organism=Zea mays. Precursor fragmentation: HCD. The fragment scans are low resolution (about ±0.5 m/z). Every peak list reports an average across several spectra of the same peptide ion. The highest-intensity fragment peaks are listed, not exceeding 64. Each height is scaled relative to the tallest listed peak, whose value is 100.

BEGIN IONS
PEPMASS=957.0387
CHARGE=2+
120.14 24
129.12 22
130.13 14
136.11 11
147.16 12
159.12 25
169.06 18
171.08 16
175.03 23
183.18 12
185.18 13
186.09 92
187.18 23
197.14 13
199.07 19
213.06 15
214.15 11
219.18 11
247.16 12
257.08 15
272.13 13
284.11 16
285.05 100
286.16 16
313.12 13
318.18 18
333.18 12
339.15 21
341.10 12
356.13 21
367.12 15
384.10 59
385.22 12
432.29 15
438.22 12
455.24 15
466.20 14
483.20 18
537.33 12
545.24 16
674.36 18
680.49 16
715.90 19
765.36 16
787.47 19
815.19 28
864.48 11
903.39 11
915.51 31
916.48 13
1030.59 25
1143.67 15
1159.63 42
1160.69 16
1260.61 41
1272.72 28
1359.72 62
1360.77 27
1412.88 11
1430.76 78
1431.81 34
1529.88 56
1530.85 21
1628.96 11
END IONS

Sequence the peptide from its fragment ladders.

The precursor is at m/z 957.0387, its charge is 2+, and its neutral mass is 1912.063 Da.

The y ions, taken from the C-terminus, build up from water plus a proton (19.018):
y1 175.03: +156.01 = R
y3 333.18: +158.15 = a gap that could be A + S, or G + T
y4 432.29: +99.11 = V
y5 545.24: +112.95 = L/I
y6 674.36: +129.12 = E
y7 787.47: +113.11 = L/I
y8 915.51: +128.04 = K/Q
y9 1030.59: +115.08 = D
y10 1159.63: +129.04 = E
y11 1272.72: +113.09 = L/I
y12 1359.72: +87.00 = S
y13 1430.76: +71.04 = A
y14 1529.88: +99.12 = V
y15 1628.96: +99.08 = V
Gap between the last y ion and the whole peptide (MH+): 284.11 = a gap that could be F + H, or H + M(+15.99), or K/Q + R

The b ions, taken from the N-terminus, build up from a proton (1.007):
b2 186.09: +185.08 = a gap that could be A + N, or G + K/Q
b3 285.05: +98.96 = V
b4 384.10: +99.05 = V
b5 483.20: +99.10 = V

Sequence with mass gaps: [gap 185.08]VVVASLED(K/Q)LELV[gap 158.15]R. Each L may be isoleucine.

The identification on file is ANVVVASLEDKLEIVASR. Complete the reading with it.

Gap 185.08 -> AN (185.080)
Gap 158.15 -> AS (158.069)
Calculated mass 1912.063 Da; observed 1912.063 Da.

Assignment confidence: 99%
Peak annotations: 169.06 [b2-17], 175.03 [y1], 186.09 [b2], 257.08 [a3], 285.05 [b3], 333.18 [y3], 356.13 [a4], 367.12 [b4-17], 384.10 [b4], 385.22 [b4+i], 432.29 [y4], 455.24 [a5], 466.20 [b5-17], 483.20 [b5], 537.33 [b6-17], 545.24 [y5], 674.36 [y6], 680.49 [y12^2], 715.90 [y13^2], 765.36 [y14^2], 787.47 [y7], 815.19 [y15^2], 864.48 [y16^2], 915.51 [y8], 916.48 [y8+i], 1030.59 [y9], 1159.63 [y10], 1160.69 [y10+i], 1272.72 [y11], 1359.72 [y12], 1360.77 [y12+i], 1430.76 [y13], 1431.81 [y13+i], 1529.88 [y14], 1530.85 [y14+i], 1628.96 [y15]